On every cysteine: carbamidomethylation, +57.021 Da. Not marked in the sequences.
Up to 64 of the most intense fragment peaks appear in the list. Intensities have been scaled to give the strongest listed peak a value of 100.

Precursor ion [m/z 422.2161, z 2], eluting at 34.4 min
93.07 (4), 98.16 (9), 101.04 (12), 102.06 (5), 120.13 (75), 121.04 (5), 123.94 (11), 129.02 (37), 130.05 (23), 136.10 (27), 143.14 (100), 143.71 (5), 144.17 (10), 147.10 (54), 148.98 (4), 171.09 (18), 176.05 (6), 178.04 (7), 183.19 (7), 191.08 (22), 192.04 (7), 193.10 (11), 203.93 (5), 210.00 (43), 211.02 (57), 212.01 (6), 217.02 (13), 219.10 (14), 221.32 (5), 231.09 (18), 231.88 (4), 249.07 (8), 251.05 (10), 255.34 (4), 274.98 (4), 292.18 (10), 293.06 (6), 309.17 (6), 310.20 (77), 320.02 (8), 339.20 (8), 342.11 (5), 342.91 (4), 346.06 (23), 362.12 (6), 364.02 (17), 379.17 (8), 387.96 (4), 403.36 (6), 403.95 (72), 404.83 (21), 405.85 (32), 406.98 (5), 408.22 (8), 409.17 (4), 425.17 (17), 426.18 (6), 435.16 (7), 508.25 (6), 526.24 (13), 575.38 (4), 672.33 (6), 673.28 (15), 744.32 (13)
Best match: VAFTDYK
Estimated confidence: high, 99%
PTMs: none; Formula: C40H58N8O12; Calculated mass: 842.4174 Da; Precursor mass error: +0.3 ppm; Matched intensity: 45%; Bond coverage: 6 of 6; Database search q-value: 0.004; Neutral mass: 842.418 Da
Fragment assignments:
93.07 4 none
98.16 9 none
101.04 12 none
102.06 5 none
120.13 75 immonium F
121.04 5 none
123.94 11 none
129.02 37 y1-H2O+
130.05 23 none
136.10 27 immonium Y
143.14 100 a2+
143.71 5 none
144.17 10 none
147.10 54 y1+
148.98 4 none
171.09 18 b2+
176.05 6 none
178.04 7 none
183.19 7 none
191.08 22 none
192.04 7 none
193.10 11 none
203.93 5 none
210.00 43 none
211.02 57 none
212.01 6 none
217.02 13 none
219.10 14 none
221.32 5 none
231.09 18 none
231.88 4 none
249.07 8 none
251.05 10 none
255.34 4 none
274.98 4 none
292.18 10 y2-H2O+
293.06 6 none
309.17 6 none
310.20 77 y2+
320.02 8 none
339.20 8 none
342.11 5 none
342.91 4 none
346.06 23 none
362.12 6 none
364.02 17 none
379.17 8 none
387.96 4 none
403.36 6 none
403.95 72 none
404.83 21 none
405.85 32 none
406.98 5 none
408.22 8 y3-NH3+
409.17 4 none
425.17 17 y3+
426.18 6 y3+ isotope
435.16 7 none
508.25 6 y4-H2O+
526.24 13 y4+
575.38 4 none
672.33 6 none
673.28 15 y5+
744.32 13 y6+

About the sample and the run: Enzyme: trypsin. MS/MS fragmentation: HCD. Fragments were measured at unit resolution, so match them within 0.5 m/z.